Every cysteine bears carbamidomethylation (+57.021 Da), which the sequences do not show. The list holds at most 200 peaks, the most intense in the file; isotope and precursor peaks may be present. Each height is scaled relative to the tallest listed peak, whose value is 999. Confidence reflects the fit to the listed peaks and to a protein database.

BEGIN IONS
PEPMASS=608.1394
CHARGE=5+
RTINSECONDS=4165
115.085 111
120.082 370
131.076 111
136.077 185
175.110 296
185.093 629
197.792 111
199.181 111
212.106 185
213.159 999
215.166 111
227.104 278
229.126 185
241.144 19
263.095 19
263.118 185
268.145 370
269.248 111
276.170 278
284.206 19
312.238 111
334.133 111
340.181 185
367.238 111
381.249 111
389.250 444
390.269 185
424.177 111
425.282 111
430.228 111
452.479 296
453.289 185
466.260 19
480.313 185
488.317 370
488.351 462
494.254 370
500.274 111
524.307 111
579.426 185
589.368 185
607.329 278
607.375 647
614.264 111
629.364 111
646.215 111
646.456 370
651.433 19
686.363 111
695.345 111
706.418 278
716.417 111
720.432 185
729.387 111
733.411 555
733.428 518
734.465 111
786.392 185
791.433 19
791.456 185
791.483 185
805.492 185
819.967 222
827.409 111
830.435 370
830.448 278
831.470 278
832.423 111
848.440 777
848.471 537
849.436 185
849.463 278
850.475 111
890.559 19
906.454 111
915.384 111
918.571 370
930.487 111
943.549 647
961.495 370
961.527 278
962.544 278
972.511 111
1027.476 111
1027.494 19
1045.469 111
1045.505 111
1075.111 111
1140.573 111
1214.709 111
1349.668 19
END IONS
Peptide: VLVPVAPELLAFDPNTGAGTIIDSGTVITR
Estimated probability: 90%
Modifications: none | Molecular formula: C137H226N34O43 | Error: +2.1 ppm | Explained intensity: 35% | Cleavages seen: 11 of 29 | Residues whose order the peaks leave open: V1-L2, P4-E8, L10-I21, S24-G25, T29-R30
Marked peaks: [(120.082, "imm F"), (213.159, "b2"), (276.170, "y2"), (312.238, "b3"), (367.238, "internal VPVA"), (389.250, "y3"), (488.317, "y4"), (524.307, "internal PELLA"), (589.368, "y5"), (629.364, "y6-NH3"), (716.417, "y7-NH3"), (733.428, "y7"), (805.492, "b8"), (830.435, "y8-H2O"), (848.440, "y8"), (849.436, "y8 isotope"), (918.571, "b9"), (943.549, "y9-H2O"), (961.527, "y9"), (962.544, "y9 isotope"), (1214.709, "y12-H2O")]

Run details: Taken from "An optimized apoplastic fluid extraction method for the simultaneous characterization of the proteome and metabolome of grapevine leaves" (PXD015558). The material is from Vitis vinifera. Conditions of this sample: material: leaf apoplastic fluid; extract: apoplastic proteins, methanol/ammonium acetate precipitated, in-gel trypsin digest. enzyme=trypsin. Spectra from TripleTOF 6600.